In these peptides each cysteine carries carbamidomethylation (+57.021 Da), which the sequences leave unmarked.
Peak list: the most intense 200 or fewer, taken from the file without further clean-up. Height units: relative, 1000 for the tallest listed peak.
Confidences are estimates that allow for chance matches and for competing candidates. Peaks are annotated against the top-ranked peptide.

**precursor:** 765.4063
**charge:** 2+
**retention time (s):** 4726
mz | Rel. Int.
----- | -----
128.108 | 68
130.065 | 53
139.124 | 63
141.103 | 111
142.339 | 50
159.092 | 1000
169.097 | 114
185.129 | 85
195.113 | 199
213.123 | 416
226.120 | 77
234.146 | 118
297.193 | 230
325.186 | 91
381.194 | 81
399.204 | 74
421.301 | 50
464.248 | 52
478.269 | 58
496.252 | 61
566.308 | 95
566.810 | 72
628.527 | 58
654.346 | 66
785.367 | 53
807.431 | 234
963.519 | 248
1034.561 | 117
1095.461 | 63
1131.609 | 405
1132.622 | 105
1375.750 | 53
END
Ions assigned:
m/z 234.15: y(2)
m/z 478.27: y(4)
m/z 807.43: y(7)
m/z 963.52: y(9)
m/z 1034.56: y(10)
m/z 1131.61: y(11)
m/z 566.31: y(11)^2+
m/z 213.12: b(2)
m/z 399.20: b(3)
m/z 496.25: b(4)
m/z 195.11: b(2)-H2O
m/z 381.19: b(3)-H2O
m/z 128.11: a(1)
m/z 185.13: a(2)
m/z 141.10: internal PA-CO
m/z 169.10: internal PA
m/z 226.12: internal PAG
m/z 325.19: internal PAGV
m/z 159.09: Imm-W
m/z 566.81: y(11)^2+ isotope
m/z 1132.62: y(11) isotope
Rank 1: (+42.01)-LGWPAGVTLDMISK - highly likely
Modifications: acetylation on the N-terminus; Precursor mass error: +1.4 ppm; Intensity explained: 83%; Backbone bonds with an ion: 7 of 13; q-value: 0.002; Species: Homo sapiens; Order not fixed by the main ion series: L1-G2, G6-V7, T8-D10, M11-I12, S13-K14

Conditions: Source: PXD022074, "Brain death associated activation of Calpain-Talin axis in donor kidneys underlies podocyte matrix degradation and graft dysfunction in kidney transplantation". The sample material stems from Homo sapiens. The study asks whether proteolytic degradation of podocyte cytoskeletal proteins in kidneys donated after brain death relates to post-transplant graft dysfunction. Pooled donor kidney biopsies from suboptimal and good outcome groups were separated by SDS-PAGE, and gel lanes were cut into slices for protein topography and migration analysis (PROTOMAP). Each pool was run in two aliquot lanes. Experimental condition: run type: fraction series; material: kidney cortex biopsy, pooled; fraction: gel slice 01. enzyme=trypsin. Spectra were acquired on Q Exactive HF.